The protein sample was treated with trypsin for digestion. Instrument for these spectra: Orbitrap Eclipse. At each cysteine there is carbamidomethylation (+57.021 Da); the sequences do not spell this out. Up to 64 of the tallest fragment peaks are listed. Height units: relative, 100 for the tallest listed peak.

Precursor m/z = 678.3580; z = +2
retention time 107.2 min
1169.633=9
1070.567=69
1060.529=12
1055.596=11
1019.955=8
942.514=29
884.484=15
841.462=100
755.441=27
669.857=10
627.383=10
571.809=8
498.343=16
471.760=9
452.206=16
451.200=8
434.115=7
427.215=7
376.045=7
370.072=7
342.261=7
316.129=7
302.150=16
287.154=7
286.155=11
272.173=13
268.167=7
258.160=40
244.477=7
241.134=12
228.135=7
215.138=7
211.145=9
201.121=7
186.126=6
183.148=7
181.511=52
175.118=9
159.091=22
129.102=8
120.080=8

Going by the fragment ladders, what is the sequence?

The precursor m/z of 678.3580 at charge 2+ translates to a neutral mass of 1354.701 Da.

We read the y series from the C-terminus, starting from water plus a proton (19.018):
y1 175.118: +156.100 = R
y 498.343: +323.225 = a gap that this step does not resolve
y 627.383: +129.040 = E
y 755.441: +128.058 = Q
y 884.484: +129.043 = E
y 1070.567: +186.083 = W
y 1169.633: +99.066 = V
MH+ - last y ion: 186.08 = W

From these steps alone: WVWEQE(323.225 Da)R.

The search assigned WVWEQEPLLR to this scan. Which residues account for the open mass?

The gap of 323.225 is PLL, calculated 323.221.
Its calculated mass is 1354.703 Da, and the precursor gives 1354.701.

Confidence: very strong
Ion assignments: 159.091 imm. W, 175.118 y1, 258.160 a2, 286.155 b2, 498.343 y4, 627.383 y5, 755.441 y6, 884.484 y7, 1070.567 y8, 1169.633 y9